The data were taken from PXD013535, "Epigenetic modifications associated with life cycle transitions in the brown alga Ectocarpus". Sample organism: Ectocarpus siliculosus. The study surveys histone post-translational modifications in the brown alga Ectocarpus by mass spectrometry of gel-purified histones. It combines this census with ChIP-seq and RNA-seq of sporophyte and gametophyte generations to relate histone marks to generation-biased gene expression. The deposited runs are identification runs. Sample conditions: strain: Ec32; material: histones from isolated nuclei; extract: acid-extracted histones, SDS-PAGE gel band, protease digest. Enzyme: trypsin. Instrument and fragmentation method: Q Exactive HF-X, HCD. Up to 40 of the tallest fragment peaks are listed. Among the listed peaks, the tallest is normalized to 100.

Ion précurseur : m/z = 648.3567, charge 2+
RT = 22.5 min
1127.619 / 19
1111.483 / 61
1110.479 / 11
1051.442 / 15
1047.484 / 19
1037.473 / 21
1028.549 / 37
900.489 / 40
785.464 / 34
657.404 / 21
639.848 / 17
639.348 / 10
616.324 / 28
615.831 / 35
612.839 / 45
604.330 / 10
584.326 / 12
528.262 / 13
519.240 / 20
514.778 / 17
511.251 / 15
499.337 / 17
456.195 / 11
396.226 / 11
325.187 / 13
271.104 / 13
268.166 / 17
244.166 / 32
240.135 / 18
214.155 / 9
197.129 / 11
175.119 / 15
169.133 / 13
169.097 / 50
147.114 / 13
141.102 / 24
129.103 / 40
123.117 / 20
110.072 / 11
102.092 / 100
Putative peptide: APVQDGASAPVRK [0.99]
Modified residues: none
Monoisotopic mass: 1294.6993 Da
Intensity explained: 51%
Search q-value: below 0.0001
Organism: Ectocarpus siliculosus
Neutral mass: 1294.699 Da
Order not shown by the fragments: G6-A7, S8-A9, P10-R12
Labelled peaks:
mz,ion
147.114,y1
499.337,y4
657.404,y6
785.464,y8
900.489,y9
1028.549,y10
514.778,y10 2+
1127.619,y11
612.839,y12 2+
169.097,b2
268.166,b3
396.226,b4
511.251,b5
129.103,y1-H2O
604.330,y12-NH3 2+
141.102,a2
639.348,precursor-H2O 2+
639.848,precursor-NH3 2+
169.133,internal-PV-CO
197.129,internal-PV
325.187,internal-PVQ